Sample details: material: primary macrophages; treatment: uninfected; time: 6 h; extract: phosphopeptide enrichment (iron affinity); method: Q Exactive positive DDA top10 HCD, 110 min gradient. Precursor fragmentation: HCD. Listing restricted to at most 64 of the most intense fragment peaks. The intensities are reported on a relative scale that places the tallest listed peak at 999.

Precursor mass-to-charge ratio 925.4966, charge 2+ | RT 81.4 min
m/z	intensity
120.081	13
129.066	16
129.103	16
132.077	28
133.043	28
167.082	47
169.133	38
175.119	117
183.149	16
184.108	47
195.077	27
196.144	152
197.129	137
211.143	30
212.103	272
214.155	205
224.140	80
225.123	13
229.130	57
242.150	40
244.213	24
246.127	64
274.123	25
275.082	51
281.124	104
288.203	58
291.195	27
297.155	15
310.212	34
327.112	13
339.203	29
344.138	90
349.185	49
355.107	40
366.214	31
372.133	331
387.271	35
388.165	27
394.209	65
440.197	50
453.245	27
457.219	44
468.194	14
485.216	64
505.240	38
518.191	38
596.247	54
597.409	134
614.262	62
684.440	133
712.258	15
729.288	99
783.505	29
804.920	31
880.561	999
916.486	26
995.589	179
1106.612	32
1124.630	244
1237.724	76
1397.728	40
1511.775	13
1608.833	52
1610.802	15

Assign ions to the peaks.
immonium C(cam) 133.043; int(PV-CO) 169.133; y1+ 175.119; int(LP-CO) 183.149; int(PN-CO) 184.108; int(PV) 197.129; int(LP) 211.143; int(PN) 212.103; a2+ 214.155; b2-H2O+ 224.140; b2-NH3+ 225.123; b2+ 242.150; int(C[+57.0215]I-CO) 246.127; int(C[+57.0215]I) 274.123; int(NC[+57.0215]) 275.082; y2+ 288.203; int(PIV) 310.212; b3+ 339.203; int(PNC[+57.0215]) 372.133; y3+ 387.271; int(NC[+57.0215]I) 388.165; b4+ 453.245; int(LPNC[+57.0215]) 485.216; int(C[+57.0215]IED) 518.191; b5-NH3+ 596.247; y5+ 597.409; int(PNC[+57.0215]IE) 614.262; y6+ 684.440; int(PNC[+57.0215]IED) 729.288; y7+ 783.505; y14++ 804.920; y8+ 880.561; precursor-H2O++ 916.486; y9+ 995.589; y10-H2O+ 1106.612; y10+ 1124.630; y11+ 1237.724; y13+ 1511.775; y14+ 1608.833

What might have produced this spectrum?
QLPNC[+57.0215]IEDPVSPIVLR - 99%